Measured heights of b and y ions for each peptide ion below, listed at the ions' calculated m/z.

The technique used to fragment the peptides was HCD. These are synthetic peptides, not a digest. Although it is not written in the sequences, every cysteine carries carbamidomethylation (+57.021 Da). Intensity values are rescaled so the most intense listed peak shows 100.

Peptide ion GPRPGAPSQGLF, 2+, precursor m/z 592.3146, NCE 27
509.775,100(b11++) 453.233,78(b10++)
905.459,43(b10) 536.294,37(b6)
166.086,21(y1) 848.437,20(b9)
648.335,15(y6) 279.170,12(y2)
311.183,12(b3) 1018.543,10(b11)
424.722,8(b9++) 720.379,8(b8)
873.446,5(y9) 336.192,4(y3)
464.250,3(y4) 465.257,3(b5)
317.177,2(b7++) 633.347,2(b7)
360.693,1(b8++)

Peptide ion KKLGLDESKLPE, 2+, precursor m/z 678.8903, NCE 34
245.113,100(y2) 1112.667,10(b10)
999.583,6(b9) 257.197,5(b2)
358.197,4(y3) 370.281,4(b3)
556.837,4(b10++) 871.488,4(b8)
500.295,3(b9++) 540.387,3(b5)
655.414,3(b6) 784.456,3(b7)
148.060,2(y1) 605.364,1(b11++)

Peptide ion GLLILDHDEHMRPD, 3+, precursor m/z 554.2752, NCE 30
632.772,100(y10++) 689.314,99(y11++)
745.856,70(y12++) 518.717,39(y8++)
576.230,35(y9++) 284.197,30(b3)
171.113,19(b2) 655.298,11(y5)
518.239,10(y4) 784.341,10(y6)
899.368,10(y7) 231.098,7(y2)
387.199,7(y3) 397.281,4(b4)
1036.427,4(y8) 1151.453,4(y9)
328.153,3(y5++) 392.674,3(y6++)
450.187,3(y7++)

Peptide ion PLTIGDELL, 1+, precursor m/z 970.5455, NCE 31
312.192,100(b3) 726.367,44(b7)
597.324,41(b6) 211.144,35(b2)
839.451,24(b8) 425.276,18(b4)
659.361,11(y6) 482.297,9(b5)
760.409,6(y7) 245.186,3(y2)

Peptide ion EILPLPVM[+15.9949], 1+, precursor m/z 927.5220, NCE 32
362.174,100(y3) 572.311,24(y5)
166.053,16(y1) 243.134,9(b2)
453.271,8(b4) 265.122,6(y2)
475.258,5(y4) 356.218,4(b3)
685.395,3(y6) 566.355,1(b5)

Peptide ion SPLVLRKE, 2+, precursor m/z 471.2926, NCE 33
644.409,100(y5) 757.493,92(y6)
545.341,64(y4) 427.777,59(y7++)
185.092,33(b2) 298.176,26(b3)
379.250,9(y6++) 432.257,9(y3)
854.546,6(y7) 276.155,5(y2)
397.245,5(b4) 148.060,2(y1)
322.708,2(y5++) 397.766,1(b7++)
666.430,1(b6) 794.525,1(b7)

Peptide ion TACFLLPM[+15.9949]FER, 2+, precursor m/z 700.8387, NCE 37
695.318,100(y5) 333.123,48(b3)
175.119,43(y1) 808.402,39(y6)
173.092,36(b2) 921.486,32(y7)
1068.555,14(y8) 451.230,11(y3)
480.191,9(b4) 304.162,7(y2)
348.163,7(y5++) 593.275,5(b5)
598.265,5(y4)

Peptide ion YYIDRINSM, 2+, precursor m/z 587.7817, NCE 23
848.429,100(y7) 327.134,49(b2)
735.345,31(y6) 938.473,22(b7)
237.090,17(y2) 1011.493,15(y8)
824.430,13(b6) 1025.505,10(b8)
513.256,8(b8++) 150.058,7(y1)
351.133,5(y3) 711.346,5(b5)
440.218,4(b3) 469.740,4(b7++)
424.718,3(y7++) 506.250,3(y8++)
620.318,3(y5) 464.217,1(y4)
555.245,1(b4)